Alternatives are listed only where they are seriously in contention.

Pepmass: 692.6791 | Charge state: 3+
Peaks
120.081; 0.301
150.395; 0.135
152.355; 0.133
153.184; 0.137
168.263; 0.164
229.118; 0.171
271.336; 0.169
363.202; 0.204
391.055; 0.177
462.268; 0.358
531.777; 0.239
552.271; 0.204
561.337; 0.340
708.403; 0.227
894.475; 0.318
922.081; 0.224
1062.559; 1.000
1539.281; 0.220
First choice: GDVETLGNLDPAGEFVVSTR, 90%
Mods: none; Mass error: -0.8 ppm; Intensity explained: 67%; Backbone bonds with an ion: 6 of 19; Measured neutral mass: 2075.015 Da; Termini: one end was not made by the enzyme
Peak labels:
immonium F	120.081
int(VE)	229.118
y3	363.202
y4	462.268
y10^2+	531.777
y5	561.337
y6	708.403
y8	894.475
y10	1062.559

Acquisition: The study's record names Spodoptera frugiperda and Trichoplusia ni. Experimental condition: strain: High Five; material: cells; extract: tryptic peptides, high pH reversed-phase prefractionated; method: MaxQuant Andromeda peak list, HCD FTMS. Proteolytic enzyme: trypsin. Fragments with a clear isotope pattern were recalculated as singly charged ions.